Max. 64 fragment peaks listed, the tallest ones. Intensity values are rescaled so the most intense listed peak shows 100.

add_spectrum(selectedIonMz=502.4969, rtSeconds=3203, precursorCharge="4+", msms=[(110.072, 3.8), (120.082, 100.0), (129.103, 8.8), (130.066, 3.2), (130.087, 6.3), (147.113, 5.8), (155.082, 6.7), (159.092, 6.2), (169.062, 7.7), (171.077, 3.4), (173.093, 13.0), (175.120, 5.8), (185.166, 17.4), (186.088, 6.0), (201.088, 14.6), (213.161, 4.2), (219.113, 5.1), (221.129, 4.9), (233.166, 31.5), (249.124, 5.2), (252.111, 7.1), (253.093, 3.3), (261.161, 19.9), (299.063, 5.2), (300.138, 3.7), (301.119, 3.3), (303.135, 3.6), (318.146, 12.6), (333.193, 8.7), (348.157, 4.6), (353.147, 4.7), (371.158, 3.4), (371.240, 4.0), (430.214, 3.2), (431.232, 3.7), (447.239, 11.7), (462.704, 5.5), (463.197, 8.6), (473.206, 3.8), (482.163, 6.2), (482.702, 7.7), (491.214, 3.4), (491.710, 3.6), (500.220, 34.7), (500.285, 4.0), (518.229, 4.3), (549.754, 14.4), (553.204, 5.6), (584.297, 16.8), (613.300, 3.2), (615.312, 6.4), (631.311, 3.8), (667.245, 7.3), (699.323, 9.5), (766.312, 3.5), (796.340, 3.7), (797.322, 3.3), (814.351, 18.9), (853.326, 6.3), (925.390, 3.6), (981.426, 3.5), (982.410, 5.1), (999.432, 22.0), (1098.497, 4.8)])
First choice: AESTFLFLVGQDDHNWK
How sure: 99%
PTMs: none
Calculated monoisotopic mass: 2005.9534 Da
Cleavages seen: 9 of 16
Neutral mass: 2005.958 Da
Peak identities: {"110.072": "Imm-H", "120.082": "Imm-F", "129.103": "y1-H2O", "130.087": "y1-NH3", "147.113": "y1", "159.092": "Imm-W", "173.093": "a2", "185.166": "internal LV-CO", "186.088": "internal GQ", "201.088": "b2", "213.161": "internal LV", "221.129": "internal TF-CO", "233.166": "internal FL-CO", "249.124": "internal TF", "252.111": "internal HN", "253.093": "internal DH", "261.161": "internal FL", "333.193": "y2", "371.158": "b4-H2O", "430.214": "y3-NH3", "447.239": "y3", "462.704": "y7-H2O++", "463.197": "y7-NH3++", "482.163": "internal DDHN", "491.214": "y8-H2O++", "491.710": "y8-NH3++", "500.220": "y8++", "518.229": "b5-H2O", "549.754": "y9++", "584.297": "y4", "631.311": "b6-H2O", "699.323": "y5", "796.340": "y6-H2O", "797.322": "y6-NH3", "814.351": "y6", "925.390": "y7-NH3", "981.426": "y8-H2O", "982.410": "y8-NH3", "999.432": "y8", "1098.497": "y9"}

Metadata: Organism(s): Homo sapiens. The proteins underwent trypsin digestion. Fragmentation type: HCD.